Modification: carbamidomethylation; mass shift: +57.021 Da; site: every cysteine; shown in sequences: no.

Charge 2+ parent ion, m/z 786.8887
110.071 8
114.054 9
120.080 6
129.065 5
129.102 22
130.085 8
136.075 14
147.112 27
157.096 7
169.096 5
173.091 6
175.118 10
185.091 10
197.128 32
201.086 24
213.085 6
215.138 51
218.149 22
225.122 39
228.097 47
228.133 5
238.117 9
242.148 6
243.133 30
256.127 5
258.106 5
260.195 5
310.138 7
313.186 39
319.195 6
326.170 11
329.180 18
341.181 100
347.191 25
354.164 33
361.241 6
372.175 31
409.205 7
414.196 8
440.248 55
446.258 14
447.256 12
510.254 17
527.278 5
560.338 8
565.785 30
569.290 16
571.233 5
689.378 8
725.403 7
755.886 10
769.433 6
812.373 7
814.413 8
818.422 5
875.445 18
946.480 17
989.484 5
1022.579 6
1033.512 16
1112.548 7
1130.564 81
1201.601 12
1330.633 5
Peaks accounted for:
y1 +K: 147.11
y2 +A: 218.15
y3 +T: 319.20
y4 +Q: 447.26
y5 +L: 560.34
y6 +E: 689.38
y7 +E: 818.42
y8 +G: 875.45
y9 +A: 946.48
y10 +S: 1033.51
y11 +P: 1130.56
y11++: 565.79
y12 +A: 1201.60
y13 +E: 1330.63
b2 +EL: 243.13
b3 +E: 372.18
y1-H2O: 129.10
y1-NH3: 130.09
y11-H2O: 1112.55
b2-H2O: 225.12
b3-H2O: 354.16
a2: 215.14
int(AG): 129.07
int(PS-CO): 157.10
int(AP): 169.10
int(TA): 173.09
int(PS): 185.09
int(EA): 201.09
int(APS-H2O): 238.12
int(LQ): 242.15
int(APS): 256.13
int(AGE): 258.11
int(PSAGEE): 571.23
Peptide: ELEAPSAGEELQTAK (high)
Mods: none | Calculated monoisotopic mass: 1571.7679 Da | Mass error: -3.2 ppm | Matched intensity: 53% | Backbone bonds with an ion: 13 of 14 | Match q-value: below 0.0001 | Neutral mass: 1571.763 Da

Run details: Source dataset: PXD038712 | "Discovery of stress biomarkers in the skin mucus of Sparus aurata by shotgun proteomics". The material is from Sparus aurata. The sample: material: skin mucus; treatment: hypoxia. Enzymatic digestion was performed using trypsin. Run on Q Exactive.